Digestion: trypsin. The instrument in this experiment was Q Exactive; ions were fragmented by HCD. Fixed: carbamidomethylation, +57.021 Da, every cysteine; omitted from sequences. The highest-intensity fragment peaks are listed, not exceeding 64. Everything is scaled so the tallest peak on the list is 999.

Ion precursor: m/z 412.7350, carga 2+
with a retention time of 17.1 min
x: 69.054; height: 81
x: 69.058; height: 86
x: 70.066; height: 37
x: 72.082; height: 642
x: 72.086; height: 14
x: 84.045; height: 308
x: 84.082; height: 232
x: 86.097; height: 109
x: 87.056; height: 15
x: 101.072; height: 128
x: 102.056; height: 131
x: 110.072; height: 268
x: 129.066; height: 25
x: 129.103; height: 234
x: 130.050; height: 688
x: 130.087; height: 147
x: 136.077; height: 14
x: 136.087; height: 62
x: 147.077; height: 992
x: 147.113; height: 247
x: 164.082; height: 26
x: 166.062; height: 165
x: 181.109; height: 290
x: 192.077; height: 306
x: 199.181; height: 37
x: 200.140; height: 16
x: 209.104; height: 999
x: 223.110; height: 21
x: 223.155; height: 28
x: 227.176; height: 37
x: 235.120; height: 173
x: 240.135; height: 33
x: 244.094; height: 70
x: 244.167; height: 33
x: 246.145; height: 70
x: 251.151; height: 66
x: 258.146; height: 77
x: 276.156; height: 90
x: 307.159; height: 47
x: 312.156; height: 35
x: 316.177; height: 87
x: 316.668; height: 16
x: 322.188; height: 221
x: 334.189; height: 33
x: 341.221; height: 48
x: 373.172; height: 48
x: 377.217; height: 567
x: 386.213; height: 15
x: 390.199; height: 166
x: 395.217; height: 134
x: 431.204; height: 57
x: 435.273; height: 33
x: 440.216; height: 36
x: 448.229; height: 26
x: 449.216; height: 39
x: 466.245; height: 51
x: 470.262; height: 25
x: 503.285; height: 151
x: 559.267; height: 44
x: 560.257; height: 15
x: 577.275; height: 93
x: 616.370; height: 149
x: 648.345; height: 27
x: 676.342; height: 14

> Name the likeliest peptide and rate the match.
AHLINEK (99%)

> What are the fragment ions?
84.05 [immonium E-H2O] | 84.08 [immonium K-NH3] | 86.10 [immonium L/I] | 87.06 [immonium N] | 102.06 [immonium E] | 110.07 [immonium H] | 129.10 [y1-H2O] | 130.09 [y1-NH3] | 147.11 [y1] | 181.11 [a2] | 209.10 [b2] | 258.15 [y2-H2O] | 276.16 [y2] | 322.19 [b3] | 341.22 [LIN internal] | 373.17 [y3-NH3] | 377.22 [y6++] | 390.20 [y3] | 435.27 [b4] | 470.26 [LINE internal] | 503.29 [y4] | 616.37 [y5]

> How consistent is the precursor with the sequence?
The calculated m/z is 412.7349, so the error is +0.3 ppm.

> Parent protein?
Major urinary protein 11 (Mup11, P04938), residues 122 to 128; the same sequence is also encoded elsewhere (other genes: 17).

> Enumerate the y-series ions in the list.
y1, y2, y3, y4, y5 and y6.

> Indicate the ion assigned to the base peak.
The peak at m/z 209.104 is assigned to b2, which represents the first 2 residues (AH), charge 1+.